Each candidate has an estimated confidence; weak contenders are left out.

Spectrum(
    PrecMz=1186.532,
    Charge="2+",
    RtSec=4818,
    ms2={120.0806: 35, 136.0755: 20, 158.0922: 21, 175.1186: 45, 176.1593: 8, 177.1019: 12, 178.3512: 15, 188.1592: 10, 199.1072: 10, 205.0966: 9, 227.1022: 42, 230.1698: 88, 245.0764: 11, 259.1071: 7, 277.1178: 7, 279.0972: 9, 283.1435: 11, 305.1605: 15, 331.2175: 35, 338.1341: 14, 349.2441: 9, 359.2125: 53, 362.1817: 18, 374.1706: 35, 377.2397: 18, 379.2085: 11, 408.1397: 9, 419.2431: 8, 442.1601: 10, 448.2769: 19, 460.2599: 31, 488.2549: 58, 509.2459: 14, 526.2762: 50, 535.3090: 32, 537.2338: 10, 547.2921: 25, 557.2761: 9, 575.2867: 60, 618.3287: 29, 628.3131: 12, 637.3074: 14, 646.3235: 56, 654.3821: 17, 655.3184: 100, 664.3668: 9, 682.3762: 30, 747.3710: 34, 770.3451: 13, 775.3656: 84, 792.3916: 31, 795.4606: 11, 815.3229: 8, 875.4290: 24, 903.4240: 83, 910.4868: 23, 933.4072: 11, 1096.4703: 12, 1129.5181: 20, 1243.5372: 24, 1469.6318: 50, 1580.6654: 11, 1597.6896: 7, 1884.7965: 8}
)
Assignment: [+229.1629]-EESAEQPEFYYDEFGFR
How sure: confident, 99%
Molecular formula: C106[13C]4H147N22[15N]O36
Intensity explained: 84%
Bond coverage: 14 of 16
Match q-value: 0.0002
Source protein: Small G protein signaling modulator 3 (SGSM3, Q96HU1)
Position in protein: 32-48
Taxon: Homo sapiens
Observed mass: 2371.049 Da
Residues the ladder does not order: P7-E8, G15-F16
Matched peaks: 120.0806 is F immonium; 136.0755 is Y immonium; 158.0922 is y1-NH3; 175.1186 is y1; 177.1019 is int. FG-CO; 199.1072 is int. PE-CO; 205.0966 is int. FG; 227.1022 is int. PE; 230.1698 is intact tag; 245.0764 is int. DE; 259.1071 is int. EF-H2O; 277.1178 is int. EF; 279.0972 is int. YD; 305.1605 is y2-NH3; 331.2175 is a1; 359.2125 is b1; 362.1817 is y3-NH3; 374.1706 is int. PEF; 379.2085 is y3; 408.1397 is int. YDE; 442.1601 is int. YYD; 460.2599 is a2; 488.2549 is b2; 509.2459 is y4-NH3; 526.2762 is y4; 537.2338 is int. PEFY; 547.2921 is a3; 557.2761 is b3-H2O; 575.2867 is b3; 618.3287 is a4; 628.3131 is b4-H2O; 637.3074 is y5-H2O; 646.3235 is b4; 655.3184 is y5; 747.3710 is a5; 770.3451 is y6; 775.3656 is b5; 815.3229 is int. PEFYYD; 875.4290 is a6; 903.4240 is b6; 933.4072 is y7; 1096.4703 is y8; 1129.5181 is b8; 1243.5372 is y9; 1469.6318 is y11; 1580.6654 is y12-NH3; 1597.6896 is y12; 1884.7965 is y15

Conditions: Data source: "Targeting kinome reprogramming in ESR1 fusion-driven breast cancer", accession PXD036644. Species in the dataset: Homo sapiens and Mus musculus. Recorded for this sample: material: patient-derived xenograft tumor; clinical group: ER-positive breast cancer; fraction: 05. The proteins were cleaved with trypsin. Run on LTQ Orbitrap, fragmented with HCD.